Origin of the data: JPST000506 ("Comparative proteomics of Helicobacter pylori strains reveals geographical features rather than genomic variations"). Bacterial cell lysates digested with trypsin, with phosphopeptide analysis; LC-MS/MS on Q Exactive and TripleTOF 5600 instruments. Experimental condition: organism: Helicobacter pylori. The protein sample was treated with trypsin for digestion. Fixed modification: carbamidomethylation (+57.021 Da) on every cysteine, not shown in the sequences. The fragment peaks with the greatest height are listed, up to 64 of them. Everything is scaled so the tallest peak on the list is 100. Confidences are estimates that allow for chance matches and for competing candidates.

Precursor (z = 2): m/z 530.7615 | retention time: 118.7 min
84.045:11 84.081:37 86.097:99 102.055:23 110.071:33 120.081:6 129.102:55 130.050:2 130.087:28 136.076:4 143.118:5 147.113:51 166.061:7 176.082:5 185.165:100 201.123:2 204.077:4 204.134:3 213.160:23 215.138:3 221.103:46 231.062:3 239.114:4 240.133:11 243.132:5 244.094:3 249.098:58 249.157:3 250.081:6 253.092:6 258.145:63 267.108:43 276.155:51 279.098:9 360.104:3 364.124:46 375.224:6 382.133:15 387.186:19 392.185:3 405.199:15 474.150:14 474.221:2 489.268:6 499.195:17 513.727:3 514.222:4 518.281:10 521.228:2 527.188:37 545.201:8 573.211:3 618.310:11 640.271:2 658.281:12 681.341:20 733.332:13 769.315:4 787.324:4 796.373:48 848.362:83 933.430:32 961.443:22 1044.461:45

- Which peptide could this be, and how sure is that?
  VLDDENVEK
Certainty: almost certain

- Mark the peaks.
  - 147.113: y1
- 276.155: y2
- 375.224: y3
- 489.268: y4
- 618.310: y5
- 733.332: y6
- 848.362: y7
- 961.443: y8
- 213.160: b2
- 129.102: y1-H2O
- 130.087: y1-NH3
- 258.145: y2-H2O
- 185.165: a2
- 231.062: int(DD)
- 244.094: int(EN)
- 360.104: int(DDE)
- 474.150: int(DDEN)
- 84.045: immonium E-H2O
- 84.081: immonium K-NH3
- 86.097: immonium L/I
- 102.055: immonium E
Likely also present: EHDYLEEK, 2+, precursor 531.74. Ions: b2 267.108, b3 382.133, y3 405.199, y4 518.281, b4 545.201, b5 658.281, y5 681.341, b6 787.324, y6 796.373, y7 933.430